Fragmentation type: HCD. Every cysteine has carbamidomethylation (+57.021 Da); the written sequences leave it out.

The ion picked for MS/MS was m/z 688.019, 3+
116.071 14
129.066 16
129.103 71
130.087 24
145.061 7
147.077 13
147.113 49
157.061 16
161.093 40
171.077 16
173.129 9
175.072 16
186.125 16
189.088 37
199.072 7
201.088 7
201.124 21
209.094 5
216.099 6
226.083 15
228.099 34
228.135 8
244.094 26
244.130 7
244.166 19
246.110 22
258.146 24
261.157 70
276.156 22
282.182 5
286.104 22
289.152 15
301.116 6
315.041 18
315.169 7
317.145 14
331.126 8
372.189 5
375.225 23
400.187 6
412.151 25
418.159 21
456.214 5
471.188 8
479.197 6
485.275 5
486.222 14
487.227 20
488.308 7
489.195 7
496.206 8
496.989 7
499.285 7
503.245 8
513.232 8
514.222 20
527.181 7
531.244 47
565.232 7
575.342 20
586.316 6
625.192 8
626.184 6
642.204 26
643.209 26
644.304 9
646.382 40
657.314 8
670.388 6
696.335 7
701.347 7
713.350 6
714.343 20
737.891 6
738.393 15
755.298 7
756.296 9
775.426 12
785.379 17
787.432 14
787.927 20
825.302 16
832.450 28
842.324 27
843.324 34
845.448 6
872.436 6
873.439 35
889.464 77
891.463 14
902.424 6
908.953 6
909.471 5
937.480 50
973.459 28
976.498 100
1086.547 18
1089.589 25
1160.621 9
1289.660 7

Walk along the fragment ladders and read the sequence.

Precursor record: m/z 688.019 | charge 3+ | neutral mass 2061.035 Da.

Beginning at water plus a proton (19.018), read the y ions from the C-terminus:
y1 147.113: +128.095 = K
y2 276.156: +129.043 = E
y3 375.225: +99.069 = V
y4 488.308: +113.083 = L/I
y5 575.342: +87.034 = S
y6 646.382: +71.040 = A
y7 775.426: +129.044 = E
y8 832.450: +57.024 = G
y9 889.464: +57.014 = G
y10 976.498: +87.034 = S
y11 1089.589: +113.091 = L/I
y12 1160.621: +71.032 = A
y13 1289.660: +129.039 = E
Difference between MH+ and the last y ion: 772.38 = a gap, left open

From the N-terminus, the b series, with one proton (1.007) as its origin:
b2 189.088: +188.081 = possibly G + M, or S + T (order not shown)
b3 246.110: +57.022 = G
b4 317.145: +71.035 = A
b6 489.195: +172.050 = possibly D + G (order not shown)
b ion 902.424: +413.229 = a gap, left open
b ion 973.459: +71.035 = A
b ion 1086.547: +113.088 = L/I

The complement of y 1289.660 lies 284.19 from b 489.195: possibly K + R (order not shown)

What the steps support is <gap 188.081>GA<gap 172.050><gap 284.19>EALSGGEASLVEK; they leave the rest open. L stands for leucine or isoleucine, which have the same mass.

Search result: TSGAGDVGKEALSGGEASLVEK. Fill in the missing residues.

188.081 Da is TS, whose residues add up to 188.080.
172.050 Da is GD, whose residues add up to 172.048.
284.19 Da is VGK, whose residues add up to 284.185.
Peptide mass: 2061.023 Da (calculated).

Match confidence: 99%
Peak assignments:
y10	976.50
y9	889.46
y1-H2O	129.10
y20²⁺	937.48
y1	147.11
y6	646.38
a2	161.09
b2	189.09
b3-H2O	228.10
y8	832.45
b11	973.46
internal AGD	244.09
y11	1089.59
y1-NH3	130.09
y2-H2O	258.15
y3	375.23
y2	276.16
b3	246.11
internal LS	201.12
y5	575.34
y16²⁺ M+1	787.93
b11²⁺	487.23
b12	1086.55
internal GA	129.07
internal GK	186.13
b2-H2O	171.08
a4	289.15
y16²⁺	787.43
b4	317.15
y7	775.43
internal LS-CO	173.13
y12	1160.62
internal SGGE	331.13
b6-H2O	471.19
internal GKE	315.17
y4	488.31
b6	489.20
internal EA	201.09
y13	1289.66
internal SG	145.06
y9-NH3	872.44
internal SGA	216.10
y15²⁺	737.89
internal GAGD	301.12
b10	902.42